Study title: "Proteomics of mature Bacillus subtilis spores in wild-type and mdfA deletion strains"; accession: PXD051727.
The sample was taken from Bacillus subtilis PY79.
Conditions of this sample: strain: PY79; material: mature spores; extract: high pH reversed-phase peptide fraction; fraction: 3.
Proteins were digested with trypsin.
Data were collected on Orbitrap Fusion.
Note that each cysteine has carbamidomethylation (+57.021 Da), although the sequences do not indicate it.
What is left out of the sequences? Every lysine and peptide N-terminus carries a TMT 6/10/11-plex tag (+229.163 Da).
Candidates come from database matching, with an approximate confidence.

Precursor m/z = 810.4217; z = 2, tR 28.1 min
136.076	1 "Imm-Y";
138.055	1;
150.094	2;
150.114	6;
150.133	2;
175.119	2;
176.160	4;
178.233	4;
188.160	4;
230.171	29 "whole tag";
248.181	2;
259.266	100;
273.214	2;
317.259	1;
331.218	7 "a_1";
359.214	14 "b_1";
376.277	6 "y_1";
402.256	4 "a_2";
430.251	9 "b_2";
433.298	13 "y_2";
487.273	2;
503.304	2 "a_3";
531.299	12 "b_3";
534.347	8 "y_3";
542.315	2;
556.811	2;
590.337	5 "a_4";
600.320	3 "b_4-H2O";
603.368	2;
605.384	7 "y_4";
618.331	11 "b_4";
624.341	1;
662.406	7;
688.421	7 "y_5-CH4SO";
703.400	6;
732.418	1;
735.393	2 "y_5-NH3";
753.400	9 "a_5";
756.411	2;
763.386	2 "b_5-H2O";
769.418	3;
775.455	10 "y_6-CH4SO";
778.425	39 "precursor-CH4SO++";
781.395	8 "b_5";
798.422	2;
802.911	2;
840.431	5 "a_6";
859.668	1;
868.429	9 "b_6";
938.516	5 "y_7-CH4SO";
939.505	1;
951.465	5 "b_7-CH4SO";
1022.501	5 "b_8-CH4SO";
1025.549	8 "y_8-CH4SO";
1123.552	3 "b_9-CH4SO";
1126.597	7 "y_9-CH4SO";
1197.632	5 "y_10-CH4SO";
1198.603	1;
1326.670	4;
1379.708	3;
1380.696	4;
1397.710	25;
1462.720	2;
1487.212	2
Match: EATSYSM(+15.99)ATGK
Confidence: confident
Calculated mass: 1618.8278 Da
Share of listed intensity explained: 56%
Bond coverage: 10 of 10
Protein: FMN-dependent NADH:quinone oxidoreductase 2 (azoR2, O32224)
Taxon: Bacillus subtilis
Peptide ends: one end was not made by the enzyme
Order not fixed by the main ion series: none